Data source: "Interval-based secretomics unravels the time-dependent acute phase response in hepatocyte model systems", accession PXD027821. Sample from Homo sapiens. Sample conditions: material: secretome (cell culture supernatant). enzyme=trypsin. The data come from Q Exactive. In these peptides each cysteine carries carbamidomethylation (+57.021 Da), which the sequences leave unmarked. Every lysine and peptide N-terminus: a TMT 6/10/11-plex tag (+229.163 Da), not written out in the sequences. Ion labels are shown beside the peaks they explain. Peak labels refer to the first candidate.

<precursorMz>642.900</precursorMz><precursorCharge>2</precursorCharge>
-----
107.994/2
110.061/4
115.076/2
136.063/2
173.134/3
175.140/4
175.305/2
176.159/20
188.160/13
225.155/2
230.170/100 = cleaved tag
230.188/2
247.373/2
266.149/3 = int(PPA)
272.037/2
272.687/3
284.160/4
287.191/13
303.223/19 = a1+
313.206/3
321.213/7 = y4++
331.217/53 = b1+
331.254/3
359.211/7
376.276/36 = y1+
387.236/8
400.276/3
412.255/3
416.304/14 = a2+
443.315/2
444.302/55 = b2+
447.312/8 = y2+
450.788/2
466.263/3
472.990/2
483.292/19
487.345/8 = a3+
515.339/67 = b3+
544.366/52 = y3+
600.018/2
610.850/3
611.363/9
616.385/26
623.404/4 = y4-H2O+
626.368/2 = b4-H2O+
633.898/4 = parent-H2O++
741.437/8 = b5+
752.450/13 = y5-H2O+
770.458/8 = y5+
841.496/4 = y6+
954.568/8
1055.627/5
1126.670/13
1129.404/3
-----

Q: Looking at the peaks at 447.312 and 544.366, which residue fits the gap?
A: The gap is 97.054, which matches proline (P), residue mass 97.053.

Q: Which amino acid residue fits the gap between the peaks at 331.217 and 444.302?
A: The spacing of 113.085 matches leucine or isoleucine (L/I), whose residue mass is 113.084.

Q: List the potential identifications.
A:
1) TLAEPPAK (confidence 0.99)

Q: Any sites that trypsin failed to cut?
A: Missed cleavages: none.

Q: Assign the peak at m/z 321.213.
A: m/z 321.213 is labelled y4++, which refers to the last 4 residues (PPAK), charge 2+.

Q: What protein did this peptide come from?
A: Nucleolar protein 6 (NOL6, Q9H6R4), residues 40 to 47.